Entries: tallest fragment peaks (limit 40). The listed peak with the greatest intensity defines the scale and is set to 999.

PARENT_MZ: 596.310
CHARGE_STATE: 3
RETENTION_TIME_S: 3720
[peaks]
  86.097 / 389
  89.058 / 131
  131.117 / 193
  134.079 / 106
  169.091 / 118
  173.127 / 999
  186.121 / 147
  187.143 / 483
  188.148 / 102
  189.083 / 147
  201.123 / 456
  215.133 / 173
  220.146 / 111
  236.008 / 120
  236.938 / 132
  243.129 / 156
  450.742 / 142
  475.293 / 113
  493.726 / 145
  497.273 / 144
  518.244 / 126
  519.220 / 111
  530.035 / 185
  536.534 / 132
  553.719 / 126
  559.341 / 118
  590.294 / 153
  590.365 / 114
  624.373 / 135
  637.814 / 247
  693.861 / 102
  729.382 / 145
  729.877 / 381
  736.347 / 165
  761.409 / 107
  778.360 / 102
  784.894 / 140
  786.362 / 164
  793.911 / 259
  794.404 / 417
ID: SIEAIGYQVGHQLSER
Match confidence: toss-up, 60%
Observed mass: 1785.908 Da
Fragment matches: [(86.097, "L/I immonium"), (173.127, "a2"), (201.123, "b2"), (590.294, "parent-H2O+++"), (693.861, "y12++"), (729.382, "y13++"), (784.894, "y14-H2O++"), (793.911, "y14++")]

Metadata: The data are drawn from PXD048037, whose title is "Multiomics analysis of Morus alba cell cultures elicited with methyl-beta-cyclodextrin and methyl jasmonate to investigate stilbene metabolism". Material from Morus alba was analysed. The protease used was trypsin. Spectra from 6550 iFunnel Q-TOF LC/MS, fragmentation method CID.